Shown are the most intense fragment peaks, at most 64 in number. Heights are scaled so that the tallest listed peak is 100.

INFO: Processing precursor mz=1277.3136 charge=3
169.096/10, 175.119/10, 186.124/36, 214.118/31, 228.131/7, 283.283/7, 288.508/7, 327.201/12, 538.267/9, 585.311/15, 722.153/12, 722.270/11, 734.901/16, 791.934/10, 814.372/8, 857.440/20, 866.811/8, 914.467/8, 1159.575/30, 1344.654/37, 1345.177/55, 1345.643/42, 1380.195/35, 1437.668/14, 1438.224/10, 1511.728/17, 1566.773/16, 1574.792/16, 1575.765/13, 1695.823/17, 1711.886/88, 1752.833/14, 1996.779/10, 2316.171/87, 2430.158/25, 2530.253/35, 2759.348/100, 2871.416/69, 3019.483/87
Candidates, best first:
* NVLNNQQFLAGTVDTQFIDENPELFQLRPAQNR	90%
PTMs: none
Elemental formula: C168H261N49O54
Calculated monoisotopic mass: 3828.9183 Da
Precursor mass error: +0.2 ppm
Intensity explained: 59%
Protein match: Pyruvate carboxylase, mitochondrial (PC, P11498)
Protein's organism: Homo sapiens
Peptide ends: one end was not made by the enzyme
Peak identities: internal PA at 169.096, y(1) at 175.119, a(2) at 186.124, b(2) at 214.118, b(3) at 327.201, b(5)-NH3 at 538.267, y(5) at 585.311, y(12)++ at 734.901, y(13)++ at 791.934, y(23)++ at 1344.654, y(24)++ at 1380.195, y(14) at 1711.886, y(19) at 2316.171, y(21) at 2530.253, y(24) at 2759.348, y(26) at 3019.483

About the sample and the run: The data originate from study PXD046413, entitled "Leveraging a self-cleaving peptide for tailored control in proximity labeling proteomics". The sample is from Homo sapiens. The sample: material: cells; extract: streptavidin pull-down of biotinylated proteins. enzyme=trypsin. Acquisition instrument: Q Exactive HF. Peaks come from MaxQuant's processed lists, in which most multiply charged fragments are given as 1+.